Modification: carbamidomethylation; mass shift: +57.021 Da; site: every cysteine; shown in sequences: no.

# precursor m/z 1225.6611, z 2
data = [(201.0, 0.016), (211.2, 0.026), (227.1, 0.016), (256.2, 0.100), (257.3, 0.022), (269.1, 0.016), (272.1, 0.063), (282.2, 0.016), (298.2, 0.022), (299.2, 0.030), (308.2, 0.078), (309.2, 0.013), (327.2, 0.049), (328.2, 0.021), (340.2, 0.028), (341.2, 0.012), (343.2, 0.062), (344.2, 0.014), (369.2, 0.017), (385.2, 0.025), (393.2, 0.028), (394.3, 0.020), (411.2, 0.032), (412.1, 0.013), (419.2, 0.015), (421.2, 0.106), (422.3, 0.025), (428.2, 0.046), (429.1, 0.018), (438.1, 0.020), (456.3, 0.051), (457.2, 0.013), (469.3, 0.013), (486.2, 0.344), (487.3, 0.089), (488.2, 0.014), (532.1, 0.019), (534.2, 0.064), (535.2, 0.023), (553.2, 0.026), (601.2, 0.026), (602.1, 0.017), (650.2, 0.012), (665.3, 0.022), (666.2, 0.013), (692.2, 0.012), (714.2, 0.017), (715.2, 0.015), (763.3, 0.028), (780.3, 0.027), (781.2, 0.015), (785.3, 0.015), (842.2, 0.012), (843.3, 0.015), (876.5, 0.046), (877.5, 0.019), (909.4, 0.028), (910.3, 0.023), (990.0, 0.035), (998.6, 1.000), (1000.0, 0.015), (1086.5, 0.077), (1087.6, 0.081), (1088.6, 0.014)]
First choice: ALAAEPPLILMDEPFGALDPITR - 99%
Modified residues: none | Molecular formula: C112H180N26O33S | Explained intensity: 30% | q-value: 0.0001
Assignments: y4 486.2, y5 601.2, y10 1086.5, b3 256.2, b4 327.2, b5 456.3, b6 553.2, b8 763.3, b9 876.5, b5-H2O 438.1, a4 299.2, a5 428.2, b5 iso1 457.2, y4 iso1 487.3, b9 iso1 877.5

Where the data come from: The biological source of the sample is Bacillus subtilis subsp. subtilis NCIB 3610 = ATCC 6051 = DSM 10. Experimental condition: strain: NCIB 3610; material: pellicle biofilm cells; time: 32 h. Enzyme: trypsin. The method of fragmentation was HCD. Fragment masses are of low resolution, good to about 0.5 m/z.